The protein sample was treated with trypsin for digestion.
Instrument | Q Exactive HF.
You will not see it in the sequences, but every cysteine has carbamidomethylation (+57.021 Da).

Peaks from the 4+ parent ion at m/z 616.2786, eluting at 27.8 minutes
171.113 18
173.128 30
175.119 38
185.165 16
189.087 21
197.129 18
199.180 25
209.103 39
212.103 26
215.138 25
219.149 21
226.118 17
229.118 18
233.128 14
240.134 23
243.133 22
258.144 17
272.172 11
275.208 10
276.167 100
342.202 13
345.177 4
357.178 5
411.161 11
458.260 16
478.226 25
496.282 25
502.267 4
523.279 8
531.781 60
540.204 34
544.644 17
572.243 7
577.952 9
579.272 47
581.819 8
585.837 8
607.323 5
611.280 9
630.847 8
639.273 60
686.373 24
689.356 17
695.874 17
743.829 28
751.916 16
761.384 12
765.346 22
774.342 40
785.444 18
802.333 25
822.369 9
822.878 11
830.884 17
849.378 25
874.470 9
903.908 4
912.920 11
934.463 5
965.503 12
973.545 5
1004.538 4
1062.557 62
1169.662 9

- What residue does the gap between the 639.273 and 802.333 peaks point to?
  A residue mass of 163.063, that of tyrosine (Y), matches the observed gap of 163.060.

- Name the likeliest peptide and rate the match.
  HASDEVYLGERDNPNWTSDTR
Match probability: 99%
Runners-up: none in contention

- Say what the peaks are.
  {"276.17": "y2", "639.27": "b6", "579.27": "y5", "774.34": "y13^2", "209.10": "b2", "175.12": "y1", "540.20": "b5", "743.83": "b13^2", "212.10": "NP internal", "802.33": "b7", "478.23": "y4", "849.38": "b15^2", "765.35": "y6", "189.09": "TS internal", "171.11": "LG internal", "229.12": "EV internal", "830.88": "y14^2", "822.88": "y14-17^2 M+1", "411.16": "b4", "822.37": "y14-17^2", "611.28": "a6", "903.91": "y15-17^2"}

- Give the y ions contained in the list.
  y1, y2, y4, y5, y6, y13 and y14.

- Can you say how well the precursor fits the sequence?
  Calculation gives m/z 616.2796, hence an error of -1.7 ppm.

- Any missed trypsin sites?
  missed=1; after R11.